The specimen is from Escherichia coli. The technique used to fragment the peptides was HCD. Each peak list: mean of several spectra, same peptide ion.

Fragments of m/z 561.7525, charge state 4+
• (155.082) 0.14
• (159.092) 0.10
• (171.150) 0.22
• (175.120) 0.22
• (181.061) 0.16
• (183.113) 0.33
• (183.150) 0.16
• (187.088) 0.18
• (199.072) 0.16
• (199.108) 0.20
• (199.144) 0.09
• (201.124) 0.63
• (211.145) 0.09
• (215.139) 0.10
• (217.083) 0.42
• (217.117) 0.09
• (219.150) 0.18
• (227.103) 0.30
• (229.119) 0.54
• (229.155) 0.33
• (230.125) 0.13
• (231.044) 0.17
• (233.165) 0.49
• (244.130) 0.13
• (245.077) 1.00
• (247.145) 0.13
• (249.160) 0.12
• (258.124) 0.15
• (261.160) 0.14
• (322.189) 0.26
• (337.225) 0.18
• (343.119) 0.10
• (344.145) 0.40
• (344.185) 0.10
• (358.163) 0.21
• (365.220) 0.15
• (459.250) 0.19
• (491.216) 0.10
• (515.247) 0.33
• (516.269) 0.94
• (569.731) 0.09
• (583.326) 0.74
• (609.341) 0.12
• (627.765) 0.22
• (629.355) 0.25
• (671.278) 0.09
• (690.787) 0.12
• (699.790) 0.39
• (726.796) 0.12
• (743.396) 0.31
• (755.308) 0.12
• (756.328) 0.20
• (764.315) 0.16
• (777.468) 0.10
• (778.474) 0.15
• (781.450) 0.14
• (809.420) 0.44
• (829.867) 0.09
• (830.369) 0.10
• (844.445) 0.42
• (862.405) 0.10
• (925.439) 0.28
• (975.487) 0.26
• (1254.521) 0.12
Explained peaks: 175.120 [y1 +R]; 322.189 [y2 +F]; 459.250 [y3 +H]; 230.125 [y3^2]; 516.269 [y4 +G]; 629.355 [y5 +I]; 743.396 [y6 +N]; 844.445 [y7 +T]; 975.487 [y8 +M]; 764.315 [y11^2 +GSC[Glutathione]]; 229.119 [b2 +ID]; 358.163 [b3 +E]; 726.796 [y10-H2O^2]; 755.308 [y11-H2O^2]; 201.124 [a2]; 344.145 [int DEV]; 491.216 [int DEVF]
Candidates, best first:
1) IDEVFIGSC[Glutathione]MTNIGHFR, probability 0.99
Chemical formula: C95H146N26O31S3
Monoisotopic mass: 2242.9809 Da
Bonds covered: 11 of 16
Taxon: Escherichia coli